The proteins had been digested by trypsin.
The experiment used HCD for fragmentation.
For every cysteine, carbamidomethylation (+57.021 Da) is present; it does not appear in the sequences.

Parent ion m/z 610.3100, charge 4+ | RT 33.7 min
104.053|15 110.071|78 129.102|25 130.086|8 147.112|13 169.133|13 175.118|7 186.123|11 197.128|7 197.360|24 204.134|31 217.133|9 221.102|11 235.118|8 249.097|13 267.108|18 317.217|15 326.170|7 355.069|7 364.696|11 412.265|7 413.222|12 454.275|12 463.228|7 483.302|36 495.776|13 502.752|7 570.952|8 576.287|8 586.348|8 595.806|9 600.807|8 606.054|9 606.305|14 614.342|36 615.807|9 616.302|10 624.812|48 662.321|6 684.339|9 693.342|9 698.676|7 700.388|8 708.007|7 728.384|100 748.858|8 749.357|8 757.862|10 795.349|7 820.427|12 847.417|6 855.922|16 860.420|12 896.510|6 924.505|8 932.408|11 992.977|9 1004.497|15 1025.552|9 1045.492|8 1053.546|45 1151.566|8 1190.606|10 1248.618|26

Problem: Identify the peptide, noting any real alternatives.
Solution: VRGVAMNPVEHPFGGGNHQHIGK
Est. probability: 99%
Runners-up: none in contention

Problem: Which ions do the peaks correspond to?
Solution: [(104.053, "immonium M"), (110.071, "immonium H"), (129.102, "y1-H2O"), (130.086, "y1-NH3"), (147.112, "y1"), (169.133, "int PV-CO"), (186.123, "y2-H2O"), (197.128, "int PV"), (204.134, "y2"), (235.118, "int HP"), (249.097, "int EH-H2O"), (267.108, "int EH"), (317.217, "y3"), (326.170, "int PVE"), (364.696, "b7^2+"), (412.265, "b4"), (413.222, "b8^2+"), (454.275, "y4"), (463.228, "int PVEH"), (483.302, "b5"), (502.752, "y10^2+"), (570.952, "y16^3+"), (576.287, "y11^2+"), (586.348, "a6"), (595.806, "b11^2+"), (606.054, "p-NH3^4+"), (606.305, "p-NH3^4+ 13C"), (614.342, "b6"), (616.302, "y12-NH3^2+"), (624.812, "y12^2+"), (662.321, "b19^3+"), (693.342, "y13^2+"), (700.388, "a7"), (708.007, "b20^3+"), (728.384, "b7"), (748.858, "y14-H2O^2+"), (749.357, "y14-H2O^2+ 13C"), (757.862, "y14^2+"), (847.417, "y16-NH3^2+"), (855.922, "y16^2+"), (860.420, "b17^2+"), (896.510, "a9"), (924.505, "b9"), (992.977, "b19^2+"), (1004.497, "y10"), (1025.552, "a10"), (1053.546, "b10"), (1151.566, "y11"), (1190.606, "b11"), (1248.618, "y12")]

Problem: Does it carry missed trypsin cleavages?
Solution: 1 missed: after R2.

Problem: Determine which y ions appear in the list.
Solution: y1, y2, y3, y4, y10, y11, y12, y13, y14 and y16.